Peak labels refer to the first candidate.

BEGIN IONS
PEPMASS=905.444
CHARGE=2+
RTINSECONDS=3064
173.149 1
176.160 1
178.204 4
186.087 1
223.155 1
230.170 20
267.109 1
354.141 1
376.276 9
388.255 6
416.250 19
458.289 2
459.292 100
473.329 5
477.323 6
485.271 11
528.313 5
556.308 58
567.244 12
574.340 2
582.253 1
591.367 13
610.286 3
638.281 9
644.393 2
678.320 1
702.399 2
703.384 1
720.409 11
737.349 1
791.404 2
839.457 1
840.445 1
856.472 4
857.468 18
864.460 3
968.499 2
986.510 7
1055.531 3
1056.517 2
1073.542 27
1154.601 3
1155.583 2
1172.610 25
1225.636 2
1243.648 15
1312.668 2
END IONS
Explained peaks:
y1 +K(+229.16): 376.276
y2 +T: 477.323
y3 +N: 591.367
y4 +E: 720.409
y5 +H: 857.468
y6 +E: 986.510
y7 +S: 1073.542
y8 +V: 1172.610
y9 +A: 1243.648
b1 +(+229.16)-W: 416.250
b2 +C(+47.98): 567.244
b3 +A: 638.281
b4 +V: 737.349
y3-NH3: 574.340
y4-H2O: 702.399
y4-NH3: 703.384
y5-H2O: 839.457
y5-NH3: 840.445
y6-H2O: 968.499
y7-H2O: 1055.531
y7-NH3: 1056.517
y8-H2O: 1154.601
y8-NH3: 1155.583
y9-H2O: 1225.636
a1: 388.255
a3: 610.286
EH internal: 267.109
SEH internal: 354.141
tag ion: 230.170
ID: (+229.16)-WC(+47.98)AVSEHENTK(+229.16) [probable]
PTMs: a TMT 6/10/11-plex tag on the N-terminus, trioxidation on C2 and a TMT 6/10/11-plex tag on K11
Formula: C71[13C]8H122N18[15N]2O26S
Intensity explained: 52%
Bonds covered: 10 of 10
Observed mass: 1808.873 Da
Residues the ladder does not order: none

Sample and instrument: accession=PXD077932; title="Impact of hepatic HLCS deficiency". Sample organism: Mus musculus. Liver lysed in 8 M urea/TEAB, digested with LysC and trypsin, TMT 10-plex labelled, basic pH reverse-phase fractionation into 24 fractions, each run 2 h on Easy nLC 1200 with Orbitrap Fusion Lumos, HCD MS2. Recorded for this sample: run type: fraction series; material: liver; genotype: Hlcs floxed; time: 24 h fasted; tmt mix: eGFP-injected control and iCre-injected Hlcs liver knockout; fraction: 13. Proteins were subjected to digestion with trypsin. For these measurements the instrument was Orbitrap Fusion Lumos and fragmentation was done by HCD.